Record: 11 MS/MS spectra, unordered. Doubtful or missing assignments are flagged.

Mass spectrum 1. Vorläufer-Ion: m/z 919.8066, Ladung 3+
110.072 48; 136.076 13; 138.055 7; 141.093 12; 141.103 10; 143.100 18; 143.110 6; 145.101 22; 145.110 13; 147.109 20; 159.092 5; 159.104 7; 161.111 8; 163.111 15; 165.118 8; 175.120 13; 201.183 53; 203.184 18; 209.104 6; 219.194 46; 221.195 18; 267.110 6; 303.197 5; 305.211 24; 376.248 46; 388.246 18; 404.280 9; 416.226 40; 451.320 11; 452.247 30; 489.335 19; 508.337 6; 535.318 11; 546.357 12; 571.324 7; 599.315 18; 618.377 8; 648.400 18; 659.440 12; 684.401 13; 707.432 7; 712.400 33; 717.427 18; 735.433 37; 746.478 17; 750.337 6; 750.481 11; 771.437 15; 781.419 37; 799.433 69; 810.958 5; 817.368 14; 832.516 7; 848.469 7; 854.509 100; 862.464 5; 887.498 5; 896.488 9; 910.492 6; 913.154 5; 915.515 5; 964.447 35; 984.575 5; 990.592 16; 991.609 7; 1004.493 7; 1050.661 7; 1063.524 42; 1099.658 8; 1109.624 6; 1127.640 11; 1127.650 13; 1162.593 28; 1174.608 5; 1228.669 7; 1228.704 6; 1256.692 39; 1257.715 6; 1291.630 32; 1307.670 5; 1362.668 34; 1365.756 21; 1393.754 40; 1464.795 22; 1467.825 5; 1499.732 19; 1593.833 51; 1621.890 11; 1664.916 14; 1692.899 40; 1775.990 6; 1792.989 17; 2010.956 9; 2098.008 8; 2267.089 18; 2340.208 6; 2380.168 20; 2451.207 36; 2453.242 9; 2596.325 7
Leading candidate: [iTRAQ8plex]-ALGISPFHEHAEVVFTANDSGPR selected as M+2
Assignment confidence: 0.99
Modified residues: an iTRAQ 8-plex tag on the N-terminus | Chemical formula: C116[13C]7H187N34[15N]O37
Labelled peaks: b12 at 1593.83, H immonium at 110.07, b1 at 376.25, y10 at 1063.52, b13 at 1692.90, y4 at 416.23, b10 at 1393.75, b9 at 1256.69, y9 at 964.45, y13 at 1362.67, y12 at 1291.63, y11 at 1162.59, intact tag at 305.21, b11 at 1464.80, a10 at 1365.76, y22 at 2380.17, b2 at 489.34, y14 at 1499.73, y21 at 2267.09, b5 at 746.48, b7 at 990.59, a13 at 1664.92, b8 at 1127.65, y1 at 175.12, b4 at 659.44, b3 at 546.36, b14^2+ at 896.49, a8 at 1099.66, b19 at 2340.21, a9 at 1228.70

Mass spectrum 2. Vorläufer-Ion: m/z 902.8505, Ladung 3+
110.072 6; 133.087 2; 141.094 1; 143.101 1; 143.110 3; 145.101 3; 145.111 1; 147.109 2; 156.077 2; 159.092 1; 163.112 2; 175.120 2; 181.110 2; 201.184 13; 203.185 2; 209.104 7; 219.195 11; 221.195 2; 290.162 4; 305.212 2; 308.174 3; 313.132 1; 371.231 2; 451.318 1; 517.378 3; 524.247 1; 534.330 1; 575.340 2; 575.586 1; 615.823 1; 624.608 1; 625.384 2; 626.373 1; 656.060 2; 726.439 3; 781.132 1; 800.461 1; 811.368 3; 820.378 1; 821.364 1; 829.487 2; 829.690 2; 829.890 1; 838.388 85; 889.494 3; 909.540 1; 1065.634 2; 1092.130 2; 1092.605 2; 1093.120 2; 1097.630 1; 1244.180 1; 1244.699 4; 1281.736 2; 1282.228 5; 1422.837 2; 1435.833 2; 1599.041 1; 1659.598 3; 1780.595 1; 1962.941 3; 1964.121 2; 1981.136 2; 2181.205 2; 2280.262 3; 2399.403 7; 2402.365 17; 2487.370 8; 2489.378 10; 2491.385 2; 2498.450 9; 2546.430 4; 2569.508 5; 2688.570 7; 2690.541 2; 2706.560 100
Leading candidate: HAVSEGTK[iTRAQ8plex]AVTK[iTRAQ8plex]YTSSK[iTRAQ8plex]
Assignment confidence: 0.90
Modified residues: an iTRAQ 8-plex tag on K8, an iTRAQ 8-plex tag on K12 and an iTRAQ 8-plex tag on K17 | Chemical formula: C98[13C]21H200N31[15N]3O36
Labelled peaks: p at 2706.56, y15 at 2498.45, b2 at 209.10, y14 at 2399.40, H immonium at 110.07, y16 at 2569.51, b3-H2O at 290.16, y5 at 889.49, b3 at 308.17, y4 at 726.44, a2 at 181.11, b13 at 1981.14, intact tag at 305.21, b13-NH3 at 1964.12, y3 at 625.38, y7 at 1422.84, b12^2+ at 909.54, b5 at 524.25, y1 at 451.32

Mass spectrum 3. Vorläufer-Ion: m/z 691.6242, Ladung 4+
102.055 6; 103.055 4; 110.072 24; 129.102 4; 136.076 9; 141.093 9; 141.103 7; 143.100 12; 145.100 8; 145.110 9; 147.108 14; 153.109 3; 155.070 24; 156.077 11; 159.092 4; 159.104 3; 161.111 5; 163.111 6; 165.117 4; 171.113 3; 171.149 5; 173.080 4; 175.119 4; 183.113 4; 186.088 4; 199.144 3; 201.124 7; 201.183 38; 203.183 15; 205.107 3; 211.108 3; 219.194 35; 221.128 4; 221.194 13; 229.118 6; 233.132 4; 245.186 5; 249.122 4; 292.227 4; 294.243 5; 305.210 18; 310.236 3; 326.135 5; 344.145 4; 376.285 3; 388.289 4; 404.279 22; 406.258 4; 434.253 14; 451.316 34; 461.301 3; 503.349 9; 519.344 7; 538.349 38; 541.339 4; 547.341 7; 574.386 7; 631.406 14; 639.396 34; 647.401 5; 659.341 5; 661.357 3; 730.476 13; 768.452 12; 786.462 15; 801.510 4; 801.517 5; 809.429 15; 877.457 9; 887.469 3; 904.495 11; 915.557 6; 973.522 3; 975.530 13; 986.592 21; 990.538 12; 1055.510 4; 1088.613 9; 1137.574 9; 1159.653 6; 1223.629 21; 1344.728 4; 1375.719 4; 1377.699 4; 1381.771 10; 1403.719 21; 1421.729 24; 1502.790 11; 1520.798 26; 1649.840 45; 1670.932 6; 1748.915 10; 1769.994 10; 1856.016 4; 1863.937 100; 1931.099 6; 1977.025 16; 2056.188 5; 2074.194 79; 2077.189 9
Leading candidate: [iTRAQ8plex]-EIFDSRGNPTVEVDLFTSK[iTRAQ8plex] selected as M+1
Assignment confidence: 0.99
Modified residues: an iTRAQ 8-plex tag on the N-terminus and an iTRAQ 8-plex tag on K19 | Chemical formula: C109[13C]14H196N30[15N]2O39
Labelled peaks: b14 at 1863.94, b12 at 1649.84, y2 at 538.35, y1 at 451.32, y3 at 639.40, b11 at 1520.80, b10 at 1421.73, b10-H2O at 1403.72, b8 at 1223.63, intact tag at 305.21, b15 at 1977.03, y4 at 786.46, b4 at 809.43, b1 at 434.25, y4-H2O at 768.45, b11-H2O at 1502.79, b13 at 1748.92, b2 at 547.34, a2 at 519.34, E immonium at 102.06, int. EVD-H2O at 326.14, a1 at 406.26, int. EVD at 344.15

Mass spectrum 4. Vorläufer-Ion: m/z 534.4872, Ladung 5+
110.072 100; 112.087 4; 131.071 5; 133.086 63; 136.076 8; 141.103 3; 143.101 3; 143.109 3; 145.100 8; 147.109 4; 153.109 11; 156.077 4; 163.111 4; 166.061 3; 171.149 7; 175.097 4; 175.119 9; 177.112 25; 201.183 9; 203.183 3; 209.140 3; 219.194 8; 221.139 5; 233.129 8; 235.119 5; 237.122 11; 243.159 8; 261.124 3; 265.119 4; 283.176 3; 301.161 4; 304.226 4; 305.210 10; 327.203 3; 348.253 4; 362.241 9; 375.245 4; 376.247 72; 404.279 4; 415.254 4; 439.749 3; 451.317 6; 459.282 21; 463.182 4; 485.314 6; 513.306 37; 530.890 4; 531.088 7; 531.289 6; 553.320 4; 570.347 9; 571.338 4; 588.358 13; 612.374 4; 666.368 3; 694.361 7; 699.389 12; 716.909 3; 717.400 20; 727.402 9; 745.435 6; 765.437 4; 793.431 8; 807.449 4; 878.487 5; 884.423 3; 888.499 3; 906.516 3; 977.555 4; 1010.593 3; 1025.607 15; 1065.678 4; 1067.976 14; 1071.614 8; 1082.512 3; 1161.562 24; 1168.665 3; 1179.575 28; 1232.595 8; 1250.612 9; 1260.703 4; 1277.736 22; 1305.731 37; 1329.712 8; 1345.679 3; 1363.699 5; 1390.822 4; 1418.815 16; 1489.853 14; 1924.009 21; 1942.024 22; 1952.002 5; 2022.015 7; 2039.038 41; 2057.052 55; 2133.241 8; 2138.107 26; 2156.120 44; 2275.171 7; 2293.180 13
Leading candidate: no reliable match

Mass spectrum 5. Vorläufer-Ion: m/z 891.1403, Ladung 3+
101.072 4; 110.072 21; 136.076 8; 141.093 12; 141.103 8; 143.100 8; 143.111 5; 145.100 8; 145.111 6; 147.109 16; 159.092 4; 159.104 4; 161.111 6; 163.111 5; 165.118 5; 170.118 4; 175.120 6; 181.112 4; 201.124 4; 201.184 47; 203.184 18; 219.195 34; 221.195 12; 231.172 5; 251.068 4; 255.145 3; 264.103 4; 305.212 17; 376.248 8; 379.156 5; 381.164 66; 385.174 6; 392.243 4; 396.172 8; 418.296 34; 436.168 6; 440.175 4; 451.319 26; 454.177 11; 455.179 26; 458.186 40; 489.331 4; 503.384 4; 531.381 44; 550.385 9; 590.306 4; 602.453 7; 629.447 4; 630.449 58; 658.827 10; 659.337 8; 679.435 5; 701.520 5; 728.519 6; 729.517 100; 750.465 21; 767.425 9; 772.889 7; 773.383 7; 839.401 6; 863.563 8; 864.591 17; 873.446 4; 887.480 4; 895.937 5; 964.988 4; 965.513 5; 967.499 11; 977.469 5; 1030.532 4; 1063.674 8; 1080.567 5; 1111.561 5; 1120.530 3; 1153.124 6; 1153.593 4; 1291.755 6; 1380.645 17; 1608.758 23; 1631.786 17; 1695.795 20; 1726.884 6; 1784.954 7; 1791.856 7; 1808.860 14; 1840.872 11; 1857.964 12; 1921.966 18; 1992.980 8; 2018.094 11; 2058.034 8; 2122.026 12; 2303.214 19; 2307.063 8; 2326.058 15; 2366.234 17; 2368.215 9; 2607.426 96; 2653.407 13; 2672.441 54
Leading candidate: [iTRAQ8plex]-SM[Oxidation]DNNRNLDLDSIIAEVK[iTRAQ8plex]
Assignment confidence: 0.99
Modified residues: an iTRAQ 8-plex tag on the N-terminus, oxidation on M2 and an iTRAQ 8-plex tag on K18 | Chemical formula: C98[13C]14H191N31[15N]2O39S
Labelled peaks: y1 at 451.32, b11 at 1608.76, y4 at 750.47, b12 at 1695.80, b14 at 1921.97, b12-CH4SO at 1631.79, intact tag at 305.21, b9 at 1380.65, b13 at 1808.86, b16 at 2122.03, b14-CH4SO at 1857.96, y15 at 2018.09, y2 at 550.39, y7 at 1063.67, b15 at 1992.98, y5 at 863.56, b16-CH4SO at 2058.03, b13-NH3 at 1791.86, y9 at 1291.76, b12-H2O^2+ at 839.40, y3 at 679.44, b13-H2O^2+ at 895.94, b3-CH4SO at 590.31, b1 at 392.24

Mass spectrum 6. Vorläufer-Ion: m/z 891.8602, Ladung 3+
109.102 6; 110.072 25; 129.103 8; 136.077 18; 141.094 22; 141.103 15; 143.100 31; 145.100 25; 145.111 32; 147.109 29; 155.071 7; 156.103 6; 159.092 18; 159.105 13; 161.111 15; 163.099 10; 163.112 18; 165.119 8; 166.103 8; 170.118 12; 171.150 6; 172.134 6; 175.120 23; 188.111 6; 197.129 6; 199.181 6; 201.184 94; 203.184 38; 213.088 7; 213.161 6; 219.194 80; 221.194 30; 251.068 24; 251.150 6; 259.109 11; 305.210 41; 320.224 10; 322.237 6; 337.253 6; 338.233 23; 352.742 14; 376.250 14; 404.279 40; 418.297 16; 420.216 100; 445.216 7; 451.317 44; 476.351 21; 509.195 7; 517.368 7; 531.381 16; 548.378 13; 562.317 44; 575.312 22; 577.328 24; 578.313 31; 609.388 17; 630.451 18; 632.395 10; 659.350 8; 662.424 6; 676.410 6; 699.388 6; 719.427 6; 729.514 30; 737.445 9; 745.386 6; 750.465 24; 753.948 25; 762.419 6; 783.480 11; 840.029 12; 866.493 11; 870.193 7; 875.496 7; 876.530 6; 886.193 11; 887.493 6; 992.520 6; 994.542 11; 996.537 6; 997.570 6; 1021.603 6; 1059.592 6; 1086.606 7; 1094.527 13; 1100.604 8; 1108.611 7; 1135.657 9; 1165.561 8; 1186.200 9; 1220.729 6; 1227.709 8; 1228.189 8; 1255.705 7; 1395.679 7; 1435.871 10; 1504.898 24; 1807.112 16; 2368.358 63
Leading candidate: [iTRAQ8plex]-VLDTK[iTRAQ8plex]WTLLQEQGTK[iTRAQ8plex] selected as M+1
Assignment confidence: 0.90
Modified residues: an iTRAQ 8-plex tag on the N-terminus, an iTRAQ 8-plex tag on K5 and an iTRAQ 8-plex tag on K15 | Chemical formula: C100[13C]21H202N29[15N]3O34
Labelled peaks: y1 at 451.32, b1 at 404.28, W immonium at 159.09, y3 at 609.39, b10 at 1807.11, b9^2+ at 840.03, b8^2+ at 783.48, y5 at 866.49, y6 at 994.54, b3 at 632.40, y4 at 737.45, b2 at 517.37, y8 at 1220.73, b6^2+ at 676.41, y4-H2O at 719.43

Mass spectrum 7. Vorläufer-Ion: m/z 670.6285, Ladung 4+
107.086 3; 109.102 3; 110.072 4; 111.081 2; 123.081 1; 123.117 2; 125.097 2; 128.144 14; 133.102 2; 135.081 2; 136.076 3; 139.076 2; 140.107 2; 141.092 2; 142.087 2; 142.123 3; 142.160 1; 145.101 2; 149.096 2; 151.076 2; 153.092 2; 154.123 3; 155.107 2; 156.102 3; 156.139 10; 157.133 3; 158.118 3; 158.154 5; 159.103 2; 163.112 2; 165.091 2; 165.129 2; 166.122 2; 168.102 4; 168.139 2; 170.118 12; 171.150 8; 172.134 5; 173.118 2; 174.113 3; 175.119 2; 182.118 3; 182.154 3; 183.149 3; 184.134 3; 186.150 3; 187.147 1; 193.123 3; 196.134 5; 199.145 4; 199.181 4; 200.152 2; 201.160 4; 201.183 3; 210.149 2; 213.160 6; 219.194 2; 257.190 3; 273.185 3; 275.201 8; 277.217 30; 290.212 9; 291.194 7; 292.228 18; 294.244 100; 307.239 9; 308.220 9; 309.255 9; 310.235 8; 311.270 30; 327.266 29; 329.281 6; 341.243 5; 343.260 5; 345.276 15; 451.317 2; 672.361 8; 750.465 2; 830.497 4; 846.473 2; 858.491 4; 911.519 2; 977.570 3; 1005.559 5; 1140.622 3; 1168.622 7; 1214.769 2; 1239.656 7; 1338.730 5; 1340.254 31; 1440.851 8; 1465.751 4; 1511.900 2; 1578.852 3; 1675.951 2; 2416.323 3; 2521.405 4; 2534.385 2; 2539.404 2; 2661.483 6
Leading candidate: unknown

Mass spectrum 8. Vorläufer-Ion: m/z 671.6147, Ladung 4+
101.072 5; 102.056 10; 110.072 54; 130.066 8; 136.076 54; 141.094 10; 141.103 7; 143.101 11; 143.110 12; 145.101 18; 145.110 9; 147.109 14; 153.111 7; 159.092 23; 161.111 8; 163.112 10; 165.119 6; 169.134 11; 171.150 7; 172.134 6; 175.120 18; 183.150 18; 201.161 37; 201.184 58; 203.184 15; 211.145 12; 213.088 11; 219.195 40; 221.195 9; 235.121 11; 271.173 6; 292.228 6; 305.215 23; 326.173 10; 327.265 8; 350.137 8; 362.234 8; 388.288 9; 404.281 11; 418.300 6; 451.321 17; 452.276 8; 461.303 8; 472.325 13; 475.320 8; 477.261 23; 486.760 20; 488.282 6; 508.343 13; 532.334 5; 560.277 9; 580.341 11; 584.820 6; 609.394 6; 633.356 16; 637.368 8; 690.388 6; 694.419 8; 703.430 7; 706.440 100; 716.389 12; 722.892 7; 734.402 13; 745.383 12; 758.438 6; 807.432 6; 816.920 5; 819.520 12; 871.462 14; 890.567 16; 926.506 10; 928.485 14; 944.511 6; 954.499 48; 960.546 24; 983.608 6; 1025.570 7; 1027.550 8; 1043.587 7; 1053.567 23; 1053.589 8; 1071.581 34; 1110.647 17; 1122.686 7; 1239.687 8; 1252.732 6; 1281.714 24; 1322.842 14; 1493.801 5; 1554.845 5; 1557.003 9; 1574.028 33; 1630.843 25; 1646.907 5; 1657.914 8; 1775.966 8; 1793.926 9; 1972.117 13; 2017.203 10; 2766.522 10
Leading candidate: [iTRAQ8plex]-GDGVTHTVPIYEGYALPHAILR
Assignment confidence: 0.99
Modified residues: an iTRAQ 8-plex tag on the N-terminus | Chemical formula: C116[13C]7H191N32[15N]O34
Labelled peaks: y6 at 706.44, H immonium at 110.07, Y immonium at 136.08, b7-H2O at 954.50, b8 at 1071.58, b13 at 1630.84, b10 at 1281.71, intact tag at 305.22, b2 at 477.26, b8-H2O at 1053.57, b7^2+ at 486.76, int. PI-CO at 183.15, y1 at 175.12, y10 at 1110.65, y8 at 890.57, b4 at 633.36, b6 at 871.46, b5 at 734.40, y4 at 472.33, y7 at 819.52, int. PI at 211.15, b5-H2O at 716.39, int. PH at 235.12, E immonium at 102.06, b14 at 1793.93, int. PIYEG at 560.28, b1 at 362.23, y11 at 1239.69, int. YEG at 350.14, b11^2+ at 722.89, a8 at 1043.59, y5 at 609.39, y13^2+ at 758.44, y2-NH3 at 271.17, b9^2+ at 584.82

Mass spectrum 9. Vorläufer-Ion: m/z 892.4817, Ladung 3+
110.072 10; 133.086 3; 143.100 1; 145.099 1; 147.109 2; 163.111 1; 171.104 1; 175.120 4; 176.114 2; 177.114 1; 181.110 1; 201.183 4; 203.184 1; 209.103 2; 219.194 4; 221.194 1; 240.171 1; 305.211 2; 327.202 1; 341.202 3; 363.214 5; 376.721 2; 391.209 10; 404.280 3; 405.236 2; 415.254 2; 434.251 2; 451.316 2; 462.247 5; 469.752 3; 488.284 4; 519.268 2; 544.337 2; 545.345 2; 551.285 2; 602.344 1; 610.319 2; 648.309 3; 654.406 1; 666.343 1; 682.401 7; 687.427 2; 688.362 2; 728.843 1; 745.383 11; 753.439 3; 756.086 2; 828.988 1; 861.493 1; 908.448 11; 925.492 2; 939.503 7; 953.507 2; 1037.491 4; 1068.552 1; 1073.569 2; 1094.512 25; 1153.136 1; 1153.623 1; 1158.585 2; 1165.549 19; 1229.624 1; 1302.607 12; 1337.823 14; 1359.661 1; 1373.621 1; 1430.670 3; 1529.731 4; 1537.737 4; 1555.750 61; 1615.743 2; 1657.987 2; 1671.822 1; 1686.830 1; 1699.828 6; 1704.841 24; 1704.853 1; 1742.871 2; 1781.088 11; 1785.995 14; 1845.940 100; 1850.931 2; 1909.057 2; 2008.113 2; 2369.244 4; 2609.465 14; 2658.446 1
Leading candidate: no confident match

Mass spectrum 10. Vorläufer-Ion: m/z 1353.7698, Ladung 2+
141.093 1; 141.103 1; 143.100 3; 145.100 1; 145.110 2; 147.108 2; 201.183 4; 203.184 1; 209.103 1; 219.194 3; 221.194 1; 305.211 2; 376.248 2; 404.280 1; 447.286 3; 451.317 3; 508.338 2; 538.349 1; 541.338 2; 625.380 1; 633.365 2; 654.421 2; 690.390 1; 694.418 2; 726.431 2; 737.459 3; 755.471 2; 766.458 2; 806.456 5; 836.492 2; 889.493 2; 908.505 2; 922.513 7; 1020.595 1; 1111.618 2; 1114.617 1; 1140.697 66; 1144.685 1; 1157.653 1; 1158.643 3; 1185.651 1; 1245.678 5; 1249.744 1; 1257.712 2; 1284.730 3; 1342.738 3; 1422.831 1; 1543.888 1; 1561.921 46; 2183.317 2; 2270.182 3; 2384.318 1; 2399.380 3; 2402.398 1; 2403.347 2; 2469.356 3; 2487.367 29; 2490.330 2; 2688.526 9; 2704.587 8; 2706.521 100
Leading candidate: HAVSEGTK[iTRAQ8plex]AVTK[iTRAQ8plex]YTSSK[iTRAQ8plex]
Assignment confidence: 0.90
Modified residues: an iTRAQ 8-plex tag on K8, an iTRAQ 8-plex tag on K12 and an iTRAQ 8-plex tag on K17 | Chemical formula: C98[13C]21H200N31[15N]3O36
Labelled peaks: y14 at 2399.38, y1 at 451.32, b10 at 1284.73, intact tag at 305.21, y5 at 889.49, y12 at 2183.32, y4 at 726.43, b8 at 1114.62, b9 at 1185.65, b2 at 209.10, y3 at 625.38, a9 at 1157.65, y7 at 1422.83, y15^2+ at 1249.74, y2 at 538.35

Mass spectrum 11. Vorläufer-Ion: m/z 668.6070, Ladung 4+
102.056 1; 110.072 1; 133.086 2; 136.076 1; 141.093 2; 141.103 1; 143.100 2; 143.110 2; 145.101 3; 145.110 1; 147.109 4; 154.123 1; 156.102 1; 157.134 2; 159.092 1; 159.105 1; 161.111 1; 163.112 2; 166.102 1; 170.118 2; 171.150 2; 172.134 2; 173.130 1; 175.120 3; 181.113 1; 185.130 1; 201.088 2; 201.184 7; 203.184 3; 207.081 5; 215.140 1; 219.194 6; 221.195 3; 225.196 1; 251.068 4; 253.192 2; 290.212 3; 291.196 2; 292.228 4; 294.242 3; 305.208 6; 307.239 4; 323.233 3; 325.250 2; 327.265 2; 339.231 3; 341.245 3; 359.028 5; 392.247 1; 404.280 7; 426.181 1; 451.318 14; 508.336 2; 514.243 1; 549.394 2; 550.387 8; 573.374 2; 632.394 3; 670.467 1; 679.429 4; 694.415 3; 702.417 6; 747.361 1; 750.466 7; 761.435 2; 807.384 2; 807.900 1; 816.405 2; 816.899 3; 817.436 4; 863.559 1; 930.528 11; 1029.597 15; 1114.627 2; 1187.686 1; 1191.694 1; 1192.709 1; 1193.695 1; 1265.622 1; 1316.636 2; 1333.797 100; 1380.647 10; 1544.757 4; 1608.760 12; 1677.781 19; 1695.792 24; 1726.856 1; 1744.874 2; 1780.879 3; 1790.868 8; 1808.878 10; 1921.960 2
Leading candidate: [iTRAQ8plex]-SM[Oxidation]DNNRNLDLDSIIAEVK[iTRAQ8plex]
Assignment confidence: 0.99
Modified residues: an iTRAQ 8-plex tag on the N-terminus, oxidation on M2 and an iTRAQ 8-plex tag on K18 | Chemical formula: C98[13C]14H191N31[15N]2O39S
Labelled peaks: b12 at 1695.79, b12-H2O at 1677.78, y1 at 451.32, b11 at 1608.76, b9 at 1380.65, b13 at 1808.88, b13-H2O at 1790.87, y2 at 550.39, y4 at 750.47, y3 at 679.43, b11-CH4SO at 1544.76, a13 at 1780.88, b13-CH4SO at 1744.87, b14 at 1921.96, b8 at 1265.62, b1 at 392.25, E immonium at 102.06

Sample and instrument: Sample organism: Homo sapiens. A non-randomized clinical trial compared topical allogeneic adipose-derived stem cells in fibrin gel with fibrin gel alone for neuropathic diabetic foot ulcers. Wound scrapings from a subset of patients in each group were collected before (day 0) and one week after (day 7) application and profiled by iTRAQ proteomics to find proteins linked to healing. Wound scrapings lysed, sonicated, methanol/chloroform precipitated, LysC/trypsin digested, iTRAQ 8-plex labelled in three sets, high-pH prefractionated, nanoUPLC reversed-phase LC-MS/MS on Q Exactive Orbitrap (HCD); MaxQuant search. The proteins were cleaved with trypsin. Which instrument? Q Exactive. Note that fragments of known charge are reported as if singly charged.